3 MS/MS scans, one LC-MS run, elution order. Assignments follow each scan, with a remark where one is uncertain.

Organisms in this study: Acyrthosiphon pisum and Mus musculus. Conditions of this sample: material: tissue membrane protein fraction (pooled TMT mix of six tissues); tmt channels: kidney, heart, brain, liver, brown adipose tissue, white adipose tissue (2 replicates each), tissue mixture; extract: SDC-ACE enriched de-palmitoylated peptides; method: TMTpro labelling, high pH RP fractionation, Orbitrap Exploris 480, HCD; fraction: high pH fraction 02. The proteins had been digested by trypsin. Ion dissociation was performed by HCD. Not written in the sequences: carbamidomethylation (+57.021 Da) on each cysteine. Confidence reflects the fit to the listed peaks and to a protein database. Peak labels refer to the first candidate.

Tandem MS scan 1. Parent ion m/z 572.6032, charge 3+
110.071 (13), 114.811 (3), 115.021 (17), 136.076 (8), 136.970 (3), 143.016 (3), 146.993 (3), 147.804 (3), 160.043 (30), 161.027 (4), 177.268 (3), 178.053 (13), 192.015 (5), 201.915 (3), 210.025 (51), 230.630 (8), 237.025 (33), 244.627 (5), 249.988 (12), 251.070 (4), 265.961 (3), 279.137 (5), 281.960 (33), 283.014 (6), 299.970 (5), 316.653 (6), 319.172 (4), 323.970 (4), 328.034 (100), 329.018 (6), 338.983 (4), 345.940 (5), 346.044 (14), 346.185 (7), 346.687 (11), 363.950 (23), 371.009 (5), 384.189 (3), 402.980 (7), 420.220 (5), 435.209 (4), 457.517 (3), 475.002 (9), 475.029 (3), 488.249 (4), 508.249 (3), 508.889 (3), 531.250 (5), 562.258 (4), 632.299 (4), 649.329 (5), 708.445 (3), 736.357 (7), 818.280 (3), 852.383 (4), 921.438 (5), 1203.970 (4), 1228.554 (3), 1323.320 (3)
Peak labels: 110.071 [immonium H] | 136.076 [immonium Y] | 244.627 [b4++] | 279.137 [b5-H2O++] | 316.653 [b6++] | 319.172 [y3] | 420.220 [y4] | 488.249 [b4] | 531.250 [y5-NH3] | 562.258 [y11-H2O++] | 632.299 [b6] | 649.329 [y6] | 736.357 [y7] | 852.383 [b8] | 921.438 [y9] | 1228.554 [y12]
Hits:
  RHGHSGYGQSTQTGSR	0.98
Mods: none | Elemental formula: C68H106N28O25 | Calculated mass: 1714.7884 Da | Matched intensity: 16% | Specificity: one end was not made by the enzyme

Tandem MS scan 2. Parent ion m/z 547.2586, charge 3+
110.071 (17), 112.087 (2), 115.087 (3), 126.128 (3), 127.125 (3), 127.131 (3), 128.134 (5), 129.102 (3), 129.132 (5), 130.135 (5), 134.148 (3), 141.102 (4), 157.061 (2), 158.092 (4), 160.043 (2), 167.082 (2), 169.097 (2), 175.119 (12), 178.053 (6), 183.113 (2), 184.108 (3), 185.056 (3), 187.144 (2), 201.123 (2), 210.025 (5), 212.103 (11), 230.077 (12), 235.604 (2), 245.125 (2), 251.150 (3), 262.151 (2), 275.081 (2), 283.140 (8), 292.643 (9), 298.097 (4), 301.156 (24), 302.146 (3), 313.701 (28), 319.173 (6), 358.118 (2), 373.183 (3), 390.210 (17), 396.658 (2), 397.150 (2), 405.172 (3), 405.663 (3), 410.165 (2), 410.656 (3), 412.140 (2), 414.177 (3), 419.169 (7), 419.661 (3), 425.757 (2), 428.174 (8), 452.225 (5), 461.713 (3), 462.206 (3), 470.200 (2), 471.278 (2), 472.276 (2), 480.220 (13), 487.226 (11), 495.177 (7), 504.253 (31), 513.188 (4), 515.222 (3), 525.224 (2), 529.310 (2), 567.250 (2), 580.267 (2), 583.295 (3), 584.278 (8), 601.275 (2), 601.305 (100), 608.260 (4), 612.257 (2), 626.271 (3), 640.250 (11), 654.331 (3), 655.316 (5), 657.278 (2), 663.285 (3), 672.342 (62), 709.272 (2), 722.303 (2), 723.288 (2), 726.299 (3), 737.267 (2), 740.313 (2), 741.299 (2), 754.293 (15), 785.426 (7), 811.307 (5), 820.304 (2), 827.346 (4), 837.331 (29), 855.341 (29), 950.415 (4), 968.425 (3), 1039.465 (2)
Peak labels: 110.071 [immonium H] | 112.087 [immonium R-NH3] | 141.102 [internal-AP-CO] | 158.092 [y1-NH3] | 169.097 [internal-AP] | 175.119 [y1] | 184.108 [internal-PN-CO] | 212.103 [internal-PN] | 230.077 [b2] | 245.125 [y2-NH3] | 251.150 [internal-IH] | 262.151 [y2] | 275.081 [internal-CN] | 283.140 [internal-APN] | 292.643 [y6-NH3++] | 298.097 [internal-HC] | 301.156 [y6++] | 302.146 [y3-NH3] | 319.173 [y3] | 373.183 [y4-NH3] | 390.210 [y4] | 412.140 [internal-HCN] | 419.169 [b7-H2O++] | 419.661 [b7-NH3++] | 428.174 [b7++] | 452.225 [a4] | 462.206 [b4-H2O] | 480.220 [b4] | 487.226 [y5-NH3] | 504.253 [y5] | 513.188 [internal-HCNT] | 525.224 [internal-NIHC] | 583.295 [y6-H2O] | 584.278 [y6-NH3] | 601.305 [y6] | 612.257 [a5] | 640.250 [b5] | 654.331 [y7-H2O] | 655.316 [y7-NH3] | 672.342 [y7] | 726.299 [a6] | 737.267 [b6-NH3] | 754.293 [b6] | 785.426 [y8] | 827.346 [a7] | 837.331 [b7-H2O] | 855.341 [b7] | 950.415 [b8-H2O] | 968.425 [b8] | 1039.465 [b9]
Hits:
  N[+0.9840]NIHCNTIAPNAGSR	0.75
  NN[+0.9840]IHCNTIAPNAGSR	0.25
Same sequence; the site is what is uncertain.

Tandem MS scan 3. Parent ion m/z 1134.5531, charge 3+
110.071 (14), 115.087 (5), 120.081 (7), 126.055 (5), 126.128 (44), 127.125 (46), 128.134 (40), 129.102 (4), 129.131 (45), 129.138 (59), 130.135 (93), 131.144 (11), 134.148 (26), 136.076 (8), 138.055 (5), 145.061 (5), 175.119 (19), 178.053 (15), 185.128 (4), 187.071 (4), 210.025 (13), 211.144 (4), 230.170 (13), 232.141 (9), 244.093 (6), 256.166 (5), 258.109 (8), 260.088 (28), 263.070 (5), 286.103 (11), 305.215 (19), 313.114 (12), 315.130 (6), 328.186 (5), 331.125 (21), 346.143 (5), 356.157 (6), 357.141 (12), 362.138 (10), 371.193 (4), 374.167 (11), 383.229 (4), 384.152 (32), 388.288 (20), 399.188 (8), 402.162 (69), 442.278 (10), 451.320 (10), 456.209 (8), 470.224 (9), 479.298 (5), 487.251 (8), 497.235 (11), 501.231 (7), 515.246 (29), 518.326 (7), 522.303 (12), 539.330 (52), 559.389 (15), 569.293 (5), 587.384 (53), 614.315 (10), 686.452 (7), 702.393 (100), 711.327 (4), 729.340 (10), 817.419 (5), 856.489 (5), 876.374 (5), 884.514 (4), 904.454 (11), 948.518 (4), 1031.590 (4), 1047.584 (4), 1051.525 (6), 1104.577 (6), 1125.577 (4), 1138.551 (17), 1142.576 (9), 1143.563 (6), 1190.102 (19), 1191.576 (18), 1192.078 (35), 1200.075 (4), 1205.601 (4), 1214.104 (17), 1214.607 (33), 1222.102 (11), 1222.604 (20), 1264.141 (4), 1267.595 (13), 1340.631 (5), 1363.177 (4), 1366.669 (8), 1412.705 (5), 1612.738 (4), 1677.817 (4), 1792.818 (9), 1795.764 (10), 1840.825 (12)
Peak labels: 120.081 [immonium F] | 136.076 [immonium Y] | 175.119 [y1] | 232.141 [y2] | 442.278 [y4] | 522.303 [y5-NH3] | 539.330 [y5] | 702.393 [y6] | 817.419 [y7] | 904.454 [y8] | 1051.525 [y9] | 1138.551 [y10] | 1267.595 [y11] | 1340.631 [b25-H2O++] | 1366.669 [y12]
Hits:
  FLKSGDAAIVDM[+15.9949]VPGKPMCVESFSDYPPLGR isolated at M+2	0.40
  FLKSGDAAIVDMVPGKPM[+15.9949]CVESFSDYPPLGR isolated at M+2	0.30
  FLKSGDAAIVDMVP[+15.9949]GKPMCVESFSDYPPLGR isolated at M+2	0.15
Same sequence; the site is what is uncertain.